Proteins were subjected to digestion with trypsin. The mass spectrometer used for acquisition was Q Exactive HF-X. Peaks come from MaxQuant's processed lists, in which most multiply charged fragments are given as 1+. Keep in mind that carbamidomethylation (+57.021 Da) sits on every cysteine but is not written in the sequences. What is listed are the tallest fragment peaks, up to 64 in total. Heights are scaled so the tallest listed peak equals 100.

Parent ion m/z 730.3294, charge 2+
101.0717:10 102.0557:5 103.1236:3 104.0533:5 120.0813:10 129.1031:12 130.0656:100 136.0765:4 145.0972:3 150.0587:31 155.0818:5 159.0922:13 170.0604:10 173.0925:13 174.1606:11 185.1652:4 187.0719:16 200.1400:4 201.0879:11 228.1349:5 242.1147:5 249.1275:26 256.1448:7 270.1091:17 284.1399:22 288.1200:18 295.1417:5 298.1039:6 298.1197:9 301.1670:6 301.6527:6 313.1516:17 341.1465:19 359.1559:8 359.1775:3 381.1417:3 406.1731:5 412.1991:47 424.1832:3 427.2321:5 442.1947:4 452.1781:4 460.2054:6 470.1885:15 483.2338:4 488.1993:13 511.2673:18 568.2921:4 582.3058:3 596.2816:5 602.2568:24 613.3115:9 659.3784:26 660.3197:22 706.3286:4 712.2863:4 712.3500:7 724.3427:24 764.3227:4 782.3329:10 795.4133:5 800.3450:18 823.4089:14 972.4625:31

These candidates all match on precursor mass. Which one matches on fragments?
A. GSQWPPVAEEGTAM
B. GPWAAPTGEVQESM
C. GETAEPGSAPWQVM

C, which is GETAEPGSAPWQVM.

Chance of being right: 0.99
Matched peaks: 101.0717 [immonium Q]; 102.0557 [immonium E]; 104.0533 [immonium M]; 150.0587 [y1]; 159.0922 [immonium W]; 187.0719 [b2]; 242.1147 [internal-PGS]; 249.1275 [y2]; 270.1091 [b3-H2O]; 288.1200 [b3]; 313.1516 [internal-PGSA]; 341.1465 [b4-H2O]; 359.1559 [b4]; 359.1775 [y3-H2O]; 412.1991 [internal-PWQ]; 460.2054 [a5]; 470.1885 [b5-H2O]; 483.2338 [internal-APWQ]; 488.1993 [b5]; 511.2673 [internal-PWQV]; 596.2816 [internal-PGSAPW]; 660.3197 [y5]; 782.3329 [b9-H2O]; 800.3450 [b9]; 972.4625 [y9]